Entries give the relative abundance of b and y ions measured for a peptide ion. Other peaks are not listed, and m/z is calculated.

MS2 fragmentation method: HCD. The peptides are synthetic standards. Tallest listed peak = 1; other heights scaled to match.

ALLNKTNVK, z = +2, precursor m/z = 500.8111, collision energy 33
#1 (147.113, 0.37) [y1]
#2 (185.128, 0.85) [b2]
#3 (246.181, 0.13) [y2]
#4 (295.187, 0.02) [y5^2]
#5 (298.213, 0.08) [b3]
#6 (352.208, 0.26) [y6^2]
#7 (360.224, 0.22) [y3]
#8 (408.751, 0.64) [y7^2]
#9 (412.255, 0.04) [b4]
#10 (461.272, 0.58) [y4]
#11 (465.293, 0.39) [y8^2]
#12 (540.350, 0.01) [b5]
#13 (589.367, 0.41) [y5]
#14 (641.398, 0.04) [b6]
#15 (703.410, 1.00) [y6]
#16 (755.441, 0.10) [b7]
#17 (816.494, 0.94) [y7]
#18 (854.509, 0.04) [b8]
#19 (929.578, 0.03) [y8]

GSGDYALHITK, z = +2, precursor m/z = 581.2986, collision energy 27
#1 (145.061, 0.38) [b2]
#2 (147.113, 0.25) [y1]
#3 (248.160, 0.50) [y2]
#4 (317.109, 0.44) [b4]
#5 (361.245, 0.31) [y3]
#6 (423.248, 0.25) [y7^2]
#7 (480.173, 0.19) [b5]
#8 (480.761, 0.19) [y8^2]
#9 (498.303, 0.56) [y4]
#10 (509.272, 1.00) [y9^2]
#11 (551.210, 0.12) [b6]
#12 (552.788, 0.50) [y10^2]
#13 (611.388, 0.50) [y5]
#14 (664.294, 0.06) [b7]
#15 (682.425, 0.81) [y6]
#16 (801.353, 0.25) [b8]
#17 (845.488, 0.62) [y7]
#18 (914.437, 0.31) [b9]
#19 (960.515, 0.19) [y8]
#20 (1015.484, 0.19) [b10]
#21 (1017.536, 0.44) [y9]

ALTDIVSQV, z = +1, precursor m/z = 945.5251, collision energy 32
#1 (185.128, 0.27) [b2]
#2 (246.145, 0.09) [y2]
#3 (286.176, 0.10) [b3]
#4 (333.177, 0.10) [y3]
#5 (401.203, 1.00) [b4]
#6 (432.245, 0.03) [y4]
#7 (514.287, 0.48) [b5]
#8 (613.356, 0.17) [b6]
#9 (700.388, 0.05) [b7]
#10 (828.446, 0.02) [b8]

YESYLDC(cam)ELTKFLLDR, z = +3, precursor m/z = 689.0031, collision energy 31
#1 (175.119, 0.21) [y1]
#2 (290.146, 0.03) [y2]
#3 (293.113, 0.44) [b2]
#4 (380.145, 0.10) [b3]
#5 (403.230, 0.09) [y3]
#6 (503.308, 0.04) [y8^2]
#7 (516.314, 0.10) [y4]
#8 (647.845, 0.27) [y10^2]
#9 (663.382, 0.24) [y5]
#10 (705.358, 0.33) [y11^2]
#11 (761.900, 0.48) [y12^2]
#12 (791.477, 0.11) [y6]
#13 (843.432, 0.23) [y13^2]
#14 (886.948, 1.00) [y14^2]
#15 (892.525, 0.25) [y7]
#16 (951.469, 0.21) [y15^2]
#17 (1005.609, 0.14) [y8]
#18 (1134.652, 0.05) [y9]
#19 (1294.682, 0.09) [y10]
#20 (1409.709, 0.11) [y11]

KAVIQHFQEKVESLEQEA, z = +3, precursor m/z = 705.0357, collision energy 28
#1 (200.139, 0.06) [b2]
#2 (219.098, 0.25) [y2]
#3 (299.208, 0.09) [b3]
#4 (339.208, 0.07) [b6^2]
#5 (347.156, 0.19) [y3]
#6 (412.292, 0.10) [b4]
#7 (412.742, 0.07) [b7^2]
#8 (476.199, 0.04) [y4]
#9 (476.772, 0.05) [b8^2]
#10 (540.350, 0.08) [b5]
#11 (541.293, 0.06) [b9^2]
#12 (605.341, 0.11) [b10^2]
#13 (654.875, 0.15) [b11^2]
#14 (677.409, 0.16) [b6]
#15 (719.396, 0.30) [b12^2]
#16 (762.912, 0.18) [b13^2]
#17 (819.454, 0.48) [b14^2]
#18 (824.478, 0.06) [b7]
#19 (883.975, 1.00) [b15^2]
#20 (907.950, 0.03) [y15^2]
#21 (948.005, 0.65) [b16^2]
#22 (952.536, 0.05) [b8]
#23 (957.484, 0.04) [y16^2]
#24 (993.002, 0.06) [y17^2]
#25 (1012.526, 0.06) [b17^2]
#26 (1081.579, 0.09) [b9]
#27 (1209.674, 0.03) [b10]
#28 (1289.622, 0.02) [y11]

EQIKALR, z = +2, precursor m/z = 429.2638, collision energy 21
#1 (175.119, 0.26) [y1]
#2 (244.171, 0.06) [y4^2]
#3 (258.108, 0.63) [b2]
#4 (288.203, 0.16) [y2]
#5 (300.713, 0.17) [y5^2]
#6 (359.240, 0.61) [y3]
#7 (364.742, 0.25) [y6^2]
#8 (371.193, 0.12) [b3]
#9 (487.335, 0.92) [y4]
#10 (570.325, 0.04) [b5]
#11 (600.419, 1.00) [y5]
#12 (683.409, 0.05) [b6]

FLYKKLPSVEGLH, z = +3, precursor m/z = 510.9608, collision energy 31
#1 (156.077, 0.75) [y1]
#2 (261.160, 0.11) [b2]
#3 (269.161, 0.06) [y2]
#4 (326.182, 0.16) [y3]
#5 (369.693, 1.00) [y7^2]
#6 (397.252, 0.18) [b6^2]
#7 (424.223, 0.05) [b3]
#8 (426.235, 0.07) [y8^2]
#9 (445.779, 0.04) [b7^2]
#10 (455.225, 0.17) [y4]
#11 (489.295, 0.02) [b8^2]
#12 (490.282, 0.06) [y9^2]
#13 (552.318, 0.17) [b4]
#14 (554.293, 0.18) [y5]
#15 (631.861, 0.03) [b11^2]
#16 (641.325, 0.32) [y6]
#17 (680.413, 0.22) [b5]
#18 (688.403, 0.02) [b12^2]
#19 (738.378, 0.98) [y7]
#20 (793.497, 0.15) [b6]
#21 (851.462, 0.15) [y8]
#22 (979.557, 0.05) [y9]